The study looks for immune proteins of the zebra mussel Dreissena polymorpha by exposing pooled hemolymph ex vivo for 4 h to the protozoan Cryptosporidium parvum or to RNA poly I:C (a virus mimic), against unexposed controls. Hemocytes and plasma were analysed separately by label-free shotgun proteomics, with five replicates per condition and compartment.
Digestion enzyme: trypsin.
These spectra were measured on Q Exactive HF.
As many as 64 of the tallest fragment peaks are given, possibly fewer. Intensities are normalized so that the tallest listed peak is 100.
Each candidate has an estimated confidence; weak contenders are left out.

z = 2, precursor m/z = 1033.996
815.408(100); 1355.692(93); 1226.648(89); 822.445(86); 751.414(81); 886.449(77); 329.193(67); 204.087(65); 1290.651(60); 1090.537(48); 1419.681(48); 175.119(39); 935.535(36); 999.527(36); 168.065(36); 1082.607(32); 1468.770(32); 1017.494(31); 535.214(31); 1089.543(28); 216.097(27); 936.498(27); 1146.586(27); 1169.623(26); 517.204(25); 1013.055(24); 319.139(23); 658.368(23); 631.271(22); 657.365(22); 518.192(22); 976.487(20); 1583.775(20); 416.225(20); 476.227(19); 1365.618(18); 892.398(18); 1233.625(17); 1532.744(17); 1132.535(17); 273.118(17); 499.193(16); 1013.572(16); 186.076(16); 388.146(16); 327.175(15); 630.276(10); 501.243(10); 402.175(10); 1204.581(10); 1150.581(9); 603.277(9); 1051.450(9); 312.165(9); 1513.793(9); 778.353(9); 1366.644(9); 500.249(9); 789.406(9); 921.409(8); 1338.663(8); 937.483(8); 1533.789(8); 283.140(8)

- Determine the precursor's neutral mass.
  Computed: 2065.977 Da. Method: (m/z − 1.00728) × 2.

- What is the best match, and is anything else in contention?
  FGNTDIEGSFIAPELM[+15.9949]PGR [99%]

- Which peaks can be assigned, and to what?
  175.119	y1 +R
329.193	y3 +PG
476.227	y4 +M[+15.9949]
815.408	y7 +PEL
886.449	y8 +A
999.527	y9 +I
1146.586	y10 +F
1233.625	y11 +S
1290.651	y12 +G
1419.681	y13 +E
319.139	b3 +FGN
535.214	b5 +TD
312.165	y3-NH3
751.414	y7-CH4SO
822.445	y8-CH4SO
935.535	y9-CH4SO
1169.623	y11-CH4SO
1226.648	y12-CH4SO
1355.692	y13-CH4SO
1468.770	y14-CH4SO
402.175	b4-H2O
517.204	b5-H2O
518.192	b5-NH3
631.271	b6-NH3
273.118	internal-GNT
388.146	internal-GNTD

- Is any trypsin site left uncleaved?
  No site was missed.